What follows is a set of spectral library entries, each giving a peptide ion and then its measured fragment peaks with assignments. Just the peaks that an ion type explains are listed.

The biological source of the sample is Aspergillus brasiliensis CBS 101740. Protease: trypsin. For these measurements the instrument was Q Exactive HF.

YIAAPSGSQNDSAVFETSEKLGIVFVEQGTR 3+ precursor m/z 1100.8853
- m=249.160 h=56 a2
- m=277.153 h=65 b2
- m=348.192 h=100 b3
- m=419.229 h=10 b4
- m=461.249 h=11 y4
- m=590.285 h=12 y5
- m=689.362 h=11 y6
- m=836.427 h=31 y7
- m=935.490 h=29 y8
- m=1099.073 h=12 y20++
- m=1105.604 h=58 y10
- m=1213.603 h=9 y22++
- m=1214.101 h=15 y22++ M+1
- m=1218.684 h=41 y11
- m=1349.648 h=14 y25++
- m=1393.183 h=13 y26++
- m=1432.716 h=14 y27-H2O++
- m=1441.706 h=79 y27++
- m=1477.258 h=9 y28++
- m=1512.747 h=11 y29++
- m=1663.885 h=12 y15
Match confidence: 99%

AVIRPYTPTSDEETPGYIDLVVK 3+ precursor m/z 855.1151
- m=199.109 h=9 int. TP
- m=199.143 h=92 int. VV
- m=246.180 h=13 y2
- m=318.145 h=17 int. PGY
- m=401.164 h=12 int. PTSD
- m=440.295 h=23 b4
- m=458.335 h=10 y4
- m=502.293 h=45 y9++
- m=530.206 h=8 int. PTSDE
- m=546.251 h=18 int. PGYID
- m=552.812 h=9 y10++
- m=573.363 h=18 y5
- m=592.313 h=8 b11-H2O++
- m=686.435 h=12 y6
- m=700.400 h=14 b6
- m=783.449 h=13 b7-H2O
- m=801.462 h=80 b7
- m=849.519 h=9 y7
- m=906.521 h=26 y8
- m=999.550 h=20 b9
- m=1003.581 h=100 y9
- m=1086.582 h=15 b10
- m=1104.626 h=16 y10
- m=1201.624 h=35 b11
- m=1233.666 h=15 y11
- m=1330.659 h=15 b12
- m=1459.685 h=25 b13
- m=1532.743 h=12 a14
- m=1542.741 h=16 b14-H2O
- m=1560.730 h=16 b14
Match confidence: 99%

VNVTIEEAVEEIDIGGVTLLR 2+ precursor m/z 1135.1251
- m=175.118 h=17 y1
- m=214.118 h=45 b2
- m=396.226 h=22 b4-H2O
- m=509.306 h=15 b5-H2O
- m=715.445 h=46 y7
- m=828.522 h=50 y8
- m=856.436 h=20 b8
- m=943.553 h=47 y9
- m=1056.630 h=52 y10
- m=1185.675 h=33 y11
- m=1314.713 h=100 y12
- m=1413.798 h=41 y13
- m=1484.812 h=54 y14
- m=1613.839 h=41 y15
- m=1742.922 h=46 y16
Match confidence: 90%

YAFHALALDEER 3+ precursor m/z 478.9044
- m=102.055 h=3 immonium E
- m=110.071 h=24 immonium H
- m=112.087 h=3 immonium R-NH3
- m=120.081 h=15 immonium F
- m=136.076 h=100 immonium Y
- m=157.133 h=7 int. AL-CO
- m=158.093 h=4 y1-NH3
- m=175.119 h=28 y1
- m=185.129 h=4 int. AL
- m=207.112 h=17 a2
- m=209.103 h=11 int. HA
- m=235.108 h=5 b2
- m=245.076 h=4 int. DE
- m=257.139 h=8 int. FH-CO
- m=260.120 h=6 b4++
- m=285.134 h=17 int. FH
- m=287.133 h=5 y2-NH3
- m=295.639 h=6 b5++
- m=304.160 h=28 y2
- m=356.172 h=23 int. AFH
- m=415.194 h=4 y3-H2O
- m=427.209 h=12 int. AFHA
- m=433.203 h=30 y3
- m=491.239 h=6 a4
- m=519.234 h=5 b4
- m=527.270 h=12 y9++
- m=530.221 h=4 y4-H2O
- m=548.230 h=52 y4
- m=562.276 h=8 a5
- m=590.273 h=18 b5
- m=636.325 h=4 y11++
- m=661.313 h=26 y5
- m=703.351 h=14 b6
- m=732.351 h=29 y6
- m=774.387 h=12 b7
- m=845.434 h=15 y7
- m=916.469 h=24 y8
Match confidence: 99%